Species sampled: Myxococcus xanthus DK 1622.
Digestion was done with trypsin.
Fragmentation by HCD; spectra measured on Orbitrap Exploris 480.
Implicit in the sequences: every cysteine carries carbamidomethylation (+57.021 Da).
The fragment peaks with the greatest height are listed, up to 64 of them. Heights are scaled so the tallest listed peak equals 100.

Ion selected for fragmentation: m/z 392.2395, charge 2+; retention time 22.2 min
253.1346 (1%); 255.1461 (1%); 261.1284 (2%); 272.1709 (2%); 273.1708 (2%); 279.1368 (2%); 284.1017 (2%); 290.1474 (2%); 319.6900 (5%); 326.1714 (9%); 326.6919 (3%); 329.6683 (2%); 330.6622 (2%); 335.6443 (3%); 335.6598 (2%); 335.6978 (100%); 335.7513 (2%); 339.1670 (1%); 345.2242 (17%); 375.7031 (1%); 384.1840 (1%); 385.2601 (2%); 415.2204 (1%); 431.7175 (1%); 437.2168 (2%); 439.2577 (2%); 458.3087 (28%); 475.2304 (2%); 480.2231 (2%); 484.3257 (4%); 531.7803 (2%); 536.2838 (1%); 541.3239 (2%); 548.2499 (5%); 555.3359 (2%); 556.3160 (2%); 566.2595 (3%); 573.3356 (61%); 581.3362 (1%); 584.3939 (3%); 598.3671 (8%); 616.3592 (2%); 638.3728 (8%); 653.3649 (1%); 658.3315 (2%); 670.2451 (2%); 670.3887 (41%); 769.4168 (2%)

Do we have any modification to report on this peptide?
Modifications to report: none.

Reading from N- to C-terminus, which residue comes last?
Arginine (R).

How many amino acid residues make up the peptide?
The peptide is 7 residues long.

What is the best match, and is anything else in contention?
1. LPDIIGR [90%]

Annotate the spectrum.
345.22  y(3)
458.31  y(4)
573.34  y(5)
670.39  y(6)
335.70  y(6)^2
326.17  b(3)
439.26  b(4)
653.36  y(6)-NH3
326.69  y(6)-H2O^2

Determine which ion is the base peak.
m/z 335.6978 = y(6)^2; the last 6 residues (PDIIGR), charge 2+.